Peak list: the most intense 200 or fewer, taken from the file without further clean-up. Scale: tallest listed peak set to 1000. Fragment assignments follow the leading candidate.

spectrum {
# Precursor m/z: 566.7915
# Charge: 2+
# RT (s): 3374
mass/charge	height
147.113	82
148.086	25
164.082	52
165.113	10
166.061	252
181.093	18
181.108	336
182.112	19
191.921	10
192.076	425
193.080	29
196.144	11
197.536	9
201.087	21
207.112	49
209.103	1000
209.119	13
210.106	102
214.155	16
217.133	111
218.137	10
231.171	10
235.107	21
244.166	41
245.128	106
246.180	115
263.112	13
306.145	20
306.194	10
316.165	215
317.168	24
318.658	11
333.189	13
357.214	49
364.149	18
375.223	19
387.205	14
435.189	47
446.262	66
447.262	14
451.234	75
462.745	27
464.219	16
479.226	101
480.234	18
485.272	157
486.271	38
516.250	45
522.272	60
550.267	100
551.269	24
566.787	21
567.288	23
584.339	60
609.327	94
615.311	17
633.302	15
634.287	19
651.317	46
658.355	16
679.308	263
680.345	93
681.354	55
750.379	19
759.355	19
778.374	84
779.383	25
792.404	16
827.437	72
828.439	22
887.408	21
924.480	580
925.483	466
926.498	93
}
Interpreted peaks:
147.11 → y1 +K
246.18 → y2 +V
375.22 → y3 +E
446.26 → y4 +A
609.33 → y5 +Y
827.44 → y7 +FA
924.48 → y8 +P
462.75 → y8^2+
209.10 → b2 +AH
887.41 → b8
357.21 → y3-18
522.27 → y9-18^2+
181.11 → a2
201.09 → internal-AE
207.11 → internal-AY-28
217.13 → internal-PF-28
235.11 → internal-AY
245.13 → internal-PF
306.15 → internal-AYA
316.17 → internal-PFA
364.15 → internal-YAE
435.19 → internal-AYAE
479.23 → internal-PFAY
550.27 → internal-PFAYA
679.31 → internal-PFAYAE
182.11 → a2 M+1
210.11 → b2 M+1
218.14 → internal-PF-28 M+1
317.17 → internal-PFA M+1
447.26 → y4 M+1
480.23 → internal-PFAY M+1
551.27 → internal-PFAYA M+1
828.44 → y7 M+1
925.48 → y8 M+1
Proposed peptide: AHPFAYAEVK
Match confidence: confident
Next best: none
Mods: none
Molecular formula: C54H77N13O14
Precursor mass error: -2.5 ppm
Backbone bonds with an ion: 7 of 9
Residues whose order the peaks leave open: A1-H2, F4-A5

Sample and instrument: Recorded for this sample: organism: Bdellovibrio bacteriovorus; material: cells; extract: whole cell extract; method: Q Exactive, HCD, 120 min gradient. Digestion: trypsin. MS2 fragmentation method: HCD.